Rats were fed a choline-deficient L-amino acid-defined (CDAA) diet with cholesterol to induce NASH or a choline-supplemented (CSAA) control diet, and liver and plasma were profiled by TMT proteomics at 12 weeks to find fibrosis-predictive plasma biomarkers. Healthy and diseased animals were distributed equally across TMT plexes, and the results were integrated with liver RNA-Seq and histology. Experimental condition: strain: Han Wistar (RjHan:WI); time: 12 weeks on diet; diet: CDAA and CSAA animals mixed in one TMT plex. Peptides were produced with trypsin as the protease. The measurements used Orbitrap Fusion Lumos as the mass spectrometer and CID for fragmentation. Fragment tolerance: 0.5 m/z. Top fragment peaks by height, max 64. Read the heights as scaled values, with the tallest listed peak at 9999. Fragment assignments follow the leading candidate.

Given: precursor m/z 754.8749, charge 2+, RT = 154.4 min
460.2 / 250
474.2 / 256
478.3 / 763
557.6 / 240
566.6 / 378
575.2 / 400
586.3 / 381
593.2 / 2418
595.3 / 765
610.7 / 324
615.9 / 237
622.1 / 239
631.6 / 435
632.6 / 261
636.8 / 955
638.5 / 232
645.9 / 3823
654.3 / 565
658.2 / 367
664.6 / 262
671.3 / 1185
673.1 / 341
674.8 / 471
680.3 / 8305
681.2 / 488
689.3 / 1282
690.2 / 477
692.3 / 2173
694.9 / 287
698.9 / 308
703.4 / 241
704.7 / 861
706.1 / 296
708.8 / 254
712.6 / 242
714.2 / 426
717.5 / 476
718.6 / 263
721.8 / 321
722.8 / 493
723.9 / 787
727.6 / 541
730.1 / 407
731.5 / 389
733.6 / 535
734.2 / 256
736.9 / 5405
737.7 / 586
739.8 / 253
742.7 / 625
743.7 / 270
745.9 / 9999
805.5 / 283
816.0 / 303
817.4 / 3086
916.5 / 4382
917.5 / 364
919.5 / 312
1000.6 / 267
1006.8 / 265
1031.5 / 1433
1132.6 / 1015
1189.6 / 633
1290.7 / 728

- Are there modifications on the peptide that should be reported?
  Yes, modified as follows: a TMT 6/10/11-plex tag on the N-terminus and carbamidomethylation on C3.

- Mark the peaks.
  y(5) at 478.3, y(6)-18 at 575.2, y(6) at 593.2, y(7) at 692.3, p-18^2+ at 745.9, y(8) at 805.5, b(6) at 817.4, b(7) at 916.5, b(7) iso1 at 917.5, b(8) at 1031.5, b(9) at 1132.6, b(10) at 1189.6, b(11) at 1290.7

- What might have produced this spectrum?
  (tmt)-GGC(cam)EAIVDTGTSL
Est. probability: 99%

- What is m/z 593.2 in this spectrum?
  The peak at m/z 593.2 belongs to y(6), i.e. the last 6 residues (DTGTSL), charge 1+.